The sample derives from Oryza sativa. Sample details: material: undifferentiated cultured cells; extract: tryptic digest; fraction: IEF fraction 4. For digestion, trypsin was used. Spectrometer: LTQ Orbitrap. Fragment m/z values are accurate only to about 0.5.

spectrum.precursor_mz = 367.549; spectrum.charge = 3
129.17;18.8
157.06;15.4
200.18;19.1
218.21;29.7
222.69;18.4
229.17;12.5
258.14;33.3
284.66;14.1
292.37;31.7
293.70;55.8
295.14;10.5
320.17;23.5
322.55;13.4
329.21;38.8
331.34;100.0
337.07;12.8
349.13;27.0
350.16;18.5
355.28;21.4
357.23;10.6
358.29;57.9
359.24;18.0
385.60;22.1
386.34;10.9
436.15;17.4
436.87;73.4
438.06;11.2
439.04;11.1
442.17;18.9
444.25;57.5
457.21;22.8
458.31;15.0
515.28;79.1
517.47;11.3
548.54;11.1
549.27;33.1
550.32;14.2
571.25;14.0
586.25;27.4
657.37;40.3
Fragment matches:
mz,ion
218.21,y2 +AK
331.34,y3 +L
444.25,y4 +I
222.69,y4(2+)
258.14,y5(2+) +A
358.29,y7(2+) +AE
200.18,b2 +AK
457.21,b5 +GEA
586.25,b6 +E
293.70,b6(2+)
657.37,b7 +A
329.21,b7(2+)
385.60,b8(2+) +I
129.17,b3(2+) or y1-H2O
229.17,b5(2+) or a3
442.17,b9(2+) or y9-H2O(2+)
515.28,y5 or y10(2+)
Peptide call: AKGEAEAILAK [very strong, 99%]
Chemical formula: C48H85N13O16 | Backbone bonds with an ion: 7 of 10 | Protein: Band 7 protein (P0498E12.110, Q0J7W5) | Measured neutral mass: 1099.625 Da | Residues whose order the peaks leave open: A1-K2, G3-E4, A10-K11